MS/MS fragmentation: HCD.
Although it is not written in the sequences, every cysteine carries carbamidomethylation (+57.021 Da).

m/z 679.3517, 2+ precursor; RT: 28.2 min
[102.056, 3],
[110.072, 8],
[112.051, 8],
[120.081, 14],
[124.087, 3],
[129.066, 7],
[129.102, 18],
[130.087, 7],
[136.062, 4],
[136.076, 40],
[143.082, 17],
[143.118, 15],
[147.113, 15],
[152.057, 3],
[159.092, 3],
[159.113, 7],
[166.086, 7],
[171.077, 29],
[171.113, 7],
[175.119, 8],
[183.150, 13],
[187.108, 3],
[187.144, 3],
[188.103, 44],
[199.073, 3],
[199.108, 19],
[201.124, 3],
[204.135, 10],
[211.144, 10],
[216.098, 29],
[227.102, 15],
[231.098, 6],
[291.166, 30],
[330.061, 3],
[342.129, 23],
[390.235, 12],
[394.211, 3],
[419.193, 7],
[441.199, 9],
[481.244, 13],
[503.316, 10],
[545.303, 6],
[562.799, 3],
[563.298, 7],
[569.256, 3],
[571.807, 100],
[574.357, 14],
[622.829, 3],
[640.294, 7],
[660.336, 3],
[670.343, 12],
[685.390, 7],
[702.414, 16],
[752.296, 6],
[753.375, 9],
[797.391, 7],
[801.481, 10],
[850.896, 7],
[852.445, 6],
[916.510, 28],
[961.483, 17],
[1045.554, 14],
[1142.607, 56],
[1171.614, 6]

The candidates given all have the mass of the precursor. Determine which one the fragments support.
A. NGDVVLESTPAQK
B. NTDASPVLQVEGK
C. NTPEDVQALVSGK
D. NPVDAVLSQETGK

Result: C, NTPEDVQALVSGK.

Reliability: firm, 99%
Peak assignments: 147.113 (y1 +K), 204.135 (y2 +G), 291.166 (y3 +S), 390.235 (y4 +V), 503.316 (y5 +L), 574.357 (y6 +A), 702.414 (y7 +Q), 801.481 (y8 +V), 916.510 (y9 +D), 1045.554 (y10 +E), 1142.607 (y11 +P), 571.807 (y11++), 216.098 (b2 +NT), 129.102 (y1-H2O), 130.087 (y1-NH3), 187.108 (y2-NH3), 685.390 (y7-NH3), 562.799 (y11-H2O++), 563.298 (y11-NH3++), 199.073 (b2-NH3), 188.103 (a2), 670.343 (prec-H2O++), 171.113 (int. TP-CO), 199.108 (int. TP), 227.102 (int. PE), 342.129 (int. PED), 441.199 (int. PEDV), 569.256 (int. PEDVQ), 640.294 (int. PEDVQA), 102.056 (E immonium)